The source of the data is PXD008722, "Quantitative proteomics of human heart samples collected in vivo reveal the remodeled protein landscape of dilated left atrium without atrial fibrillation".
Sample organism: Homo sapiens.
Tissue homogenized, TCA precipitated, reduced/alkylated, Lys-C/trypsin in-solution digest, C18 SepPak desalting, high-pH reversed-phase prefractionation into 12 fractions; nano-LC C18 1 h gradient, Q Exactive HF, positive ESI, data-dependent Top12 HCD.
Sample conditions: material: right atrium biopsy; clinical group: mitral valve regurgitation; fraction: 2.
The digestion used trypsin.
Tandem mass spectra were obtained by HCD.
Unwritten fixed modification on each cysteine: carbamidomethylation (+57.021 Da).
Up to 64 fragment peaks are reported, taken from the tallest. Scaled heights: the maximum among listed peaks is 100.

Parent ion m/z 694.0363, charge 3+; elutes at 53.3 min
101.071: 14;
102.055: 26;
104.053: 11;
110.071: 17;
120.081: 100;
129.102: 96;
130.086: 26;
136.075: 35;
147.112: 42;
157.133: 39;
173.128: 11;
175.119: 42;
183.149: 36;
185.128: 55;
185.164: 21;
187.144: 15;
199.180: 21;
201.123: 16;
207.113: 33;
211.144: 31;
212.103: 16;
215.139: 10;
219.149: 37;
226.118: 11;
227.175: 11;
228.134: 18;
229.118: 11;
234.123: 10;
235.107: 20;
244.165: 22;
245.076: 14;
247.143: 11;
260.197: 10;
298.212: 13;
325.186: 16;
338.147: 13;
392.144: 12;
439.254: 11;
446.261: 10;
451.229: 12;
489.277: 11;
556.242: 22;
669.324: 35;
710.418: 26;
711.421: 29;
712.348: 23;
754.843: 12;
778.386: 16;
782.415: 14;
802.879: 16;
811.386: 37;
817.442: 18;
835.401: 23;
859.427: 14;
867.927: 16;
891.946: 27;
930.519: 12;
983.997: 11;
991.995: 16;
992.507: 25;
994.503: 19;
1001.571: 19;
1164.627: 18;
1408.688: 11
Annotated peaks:
m/z 147.112: y1 +K
m/z 446.261: y4 +GIE
m/z 817.442: y7 +NKE
m/z 930.519: y8 +L
m/z 1001.571: y9 +A
m/z 1164.627: y10 +Y
m/z 1408.688: y12 +DE
m/z 778.386: y13^2 +F
m/z 835.401: y14^2 +N
m/z 891.946: y15^2 +L
m/z 983.997: y17^2 +AI
m/z 185.128: b2 +IA
m/z 298.212: b3 +I
m/z 129.102: y1-H2O
m/z 130.086: y1-NH3
m/z 157.133: a2
m/z 392.144: internal FDE
m/z 102.055: immonium E
m/z 120.081: immonium F
m/z 136.075: immonium Y
Interpretation: IAILNFDEYALNKEGIEK
Est. probability: 98%
Not ruled out: none
Modifications: none; Molecular formula: C95H150N22O30; Precursor mass error: -0.8 ppm; Explained intensity: 42%; Bonds covered: 12 of 17; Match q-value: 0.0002; Protein match: FH1/FH2 domain-containing protein 3 (FHOD3, Q2V2M9); Protein's organism: Homo sapiens; Precursor neutral mass: 2079.087 Da